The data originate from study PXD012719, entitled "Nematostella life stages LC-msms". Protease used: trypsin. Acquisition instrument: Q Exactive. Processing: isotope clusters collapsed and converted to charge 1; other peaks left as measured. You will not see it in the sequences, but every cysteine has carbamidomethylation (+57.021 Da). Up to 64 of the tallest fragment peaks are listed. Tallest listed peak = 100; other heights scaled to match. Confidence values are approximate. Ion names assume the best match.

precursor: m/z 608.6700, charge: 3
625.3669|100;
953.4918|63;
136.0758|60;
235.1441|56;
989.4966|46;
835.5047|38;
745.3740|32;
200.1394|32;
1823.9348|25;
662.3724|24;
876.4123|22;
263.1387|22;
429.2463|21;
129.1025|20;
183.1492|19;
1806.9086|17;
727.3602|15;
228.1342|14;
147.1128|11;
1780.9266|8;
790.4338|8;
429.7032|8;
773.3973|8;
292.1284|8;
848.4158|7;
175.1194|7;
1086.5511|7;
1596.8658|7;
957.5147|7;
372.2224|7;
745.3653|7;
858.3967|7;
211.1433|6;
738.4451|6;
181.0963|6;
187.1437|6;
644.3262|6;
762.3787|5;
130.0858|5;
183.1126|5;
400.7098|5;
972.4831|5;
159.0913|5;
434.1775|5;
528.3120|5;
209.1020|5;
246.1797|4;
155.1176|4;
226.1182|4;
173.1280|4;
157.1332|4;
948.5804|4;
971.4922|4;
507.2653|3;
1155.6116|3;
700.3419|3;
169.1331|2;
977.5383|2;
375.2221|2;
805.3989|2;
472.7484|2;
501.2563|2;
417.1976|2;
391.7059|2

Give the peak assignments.
147.1128 y1 +K, 372.2224 y3 +PQ, 429.2463 y4 +G, 528.3120 y5 +V, 625.3669 y6 +P, 738.4451 y7 +I, 835.5047 y8 +P, 948.5804 y9 +L, 1596.8658 y15, 228.1342 b2 +NI, 507.2653 b5 +AHA, 644.3262 b6 +H, 745.3740 b7 +T, 876.4123 b8 +M, 989.4966 b9 +L, 1086.5511 b10 +P, 129.1025 y1-H2O, 130.0858 y1-NH3, 727.3602 b7-H2O, 858.3967 b8-H2O, 429.7032 b8-H2O++, 971.4922 b9-H2O, 200.1394 a2, 848.4158 a8, 183.1492 internal LP-CO, 209.1020 internal AH, 211.1433 internal LP, 226.1182 internal PQ, 417.1976 internal AHAH

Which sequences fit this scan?
* NIAHAHTMLPIPVGPQK (prob. 99%)